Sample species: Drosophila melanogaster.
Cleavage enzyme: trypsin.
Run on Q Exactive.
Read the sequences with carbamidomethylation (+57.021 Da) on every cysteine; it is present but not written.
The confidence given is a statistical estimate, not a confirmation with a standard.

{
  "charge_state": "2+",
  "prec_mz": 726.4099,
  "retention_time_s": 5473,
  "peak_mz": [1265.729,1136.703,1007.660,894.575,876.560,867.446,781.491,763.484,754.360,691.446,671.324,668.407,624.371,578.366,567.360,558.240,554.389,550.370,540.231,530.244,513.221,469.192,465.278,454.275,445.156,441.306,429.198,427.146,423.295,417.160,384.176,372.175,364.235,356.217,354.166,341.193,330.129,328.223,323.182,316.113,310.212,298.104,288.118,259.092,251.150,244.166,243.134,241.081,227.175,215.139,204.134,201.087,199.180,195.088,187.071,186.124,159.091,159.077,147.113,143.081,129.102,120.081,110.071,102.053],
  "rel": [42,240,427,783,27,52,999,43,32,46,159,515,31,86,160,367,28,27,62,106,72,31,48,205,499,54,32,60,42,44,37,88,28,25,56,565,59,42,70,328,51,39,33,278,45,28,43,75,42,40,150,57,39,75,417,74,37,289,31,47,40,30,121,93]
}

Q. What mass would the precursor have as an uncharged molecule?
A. It is 1450.805 Da, since (m/z − 1.00728) × 2 gives that value.

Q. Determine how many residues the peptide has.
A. Residue count: 13.

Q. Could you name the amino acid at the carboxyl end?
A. It is lysine (K).

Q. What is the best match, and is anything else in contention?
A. DAEELILTLIHGK
Est. probability: 0.99
Lower-ranked matches: none

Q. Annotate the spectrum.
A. {"H immonium": 110.071, "y1-H2O": 129.102, "y1": 147.113, "a2": 159.077, "y2-H2O": 186.124, "b2": 187.071, "int. HG": 195.088, "int. LI-CO": 199.180, "int. AE": 201.087, "y2": 204.134, "int. LT": 215.139, "int. LI": 227.175, "int. EE-H2O": 241.081, "int. EL": 243.134, "int. IH": 251.150, "int. EE": 259.092, "a3": 288.118, "b3-H2O": 298.104, "int. ILT-H2O": 310.212, "b3": 316.113, "y3-H2O": 323.182, "int. ILT": 328.223, "int. AEE": 330.129, "y3": 341.193, "int. EEL-H2O": 354.166, "int. ELI": 356.217, "int. LIH": 364.235, "int. EEL": 372.175, "a4": 417.160, "b4-H2O": 427.146, "int. LILT": 441.306, "b4": 445.156, "y4": 454.275, "int. TLIH": 465.278, "a5": 530.244, "b5-H2O": 540.231, "b5": 558.240, "y5": 567.360, "y11-H2O(2+)": 624.371, "y6": 668.407, "b6": 671.324, "y7-H2O": 763.484, "y7": 781.491, "b8-H2O": 867.446, "y8-H2O": 876.560, "y8": 894.575, "y9": 1007.660, "y10": 1136.703}

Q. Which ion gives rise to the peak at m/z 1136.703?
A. Assignment for m/z 1136.703: y10, i.e. the last 10 residues (ELILTLIHGK), charge 1+.

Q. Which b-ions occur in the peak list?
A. b2, b3, b4, b5 and b6.